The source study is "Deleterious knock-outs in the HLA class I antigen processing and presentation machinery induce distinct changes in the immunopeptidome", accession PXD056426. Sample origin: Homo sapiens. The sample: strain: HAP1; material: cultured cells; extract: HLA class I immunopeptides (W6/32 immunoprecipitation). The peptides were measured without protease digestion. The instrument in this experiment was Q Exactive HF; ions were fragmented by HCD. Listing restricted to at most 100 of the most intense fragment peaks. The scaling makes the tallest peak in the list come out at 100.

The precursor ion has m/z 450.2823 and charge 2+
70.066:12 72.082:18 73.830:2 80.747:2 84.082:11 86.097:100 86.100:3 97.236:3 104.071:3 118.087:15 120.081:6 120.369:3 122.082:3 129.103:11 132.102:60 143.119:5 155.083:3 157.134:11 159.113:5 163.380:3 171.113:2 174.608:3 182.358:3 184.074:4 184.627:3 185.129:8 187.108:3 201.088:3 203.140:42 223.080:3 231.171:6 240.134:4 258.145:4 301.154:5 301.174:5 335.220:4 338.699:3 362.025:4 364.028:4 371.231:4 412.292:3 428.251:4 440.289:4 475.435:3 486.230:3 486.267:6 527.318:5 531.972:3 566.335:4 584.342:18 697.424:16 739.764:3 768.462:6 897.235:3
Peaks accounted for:
86.097  Imm-L/I
132.102  y1
203.140  y2
584.342  b6
72.082  Imm-V
697.424  b7
84.082  Imm-K-NH3
185.129  y2-H2O
768.462  b8
143.119  internal LG-CO
527.318  b5
566.335  b6-H2O
371.231  b3
428.251  b4
240.134  b2-H2O
258.145  b2
171.113  internal LG
Sequence: KELGVGIAL [99%]
Elemental formula: C41H74N10O12; Precursor error: +1.4 ppm; Intensity explained: 65%; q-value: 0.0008; Measured neutral mass: 898.550 Da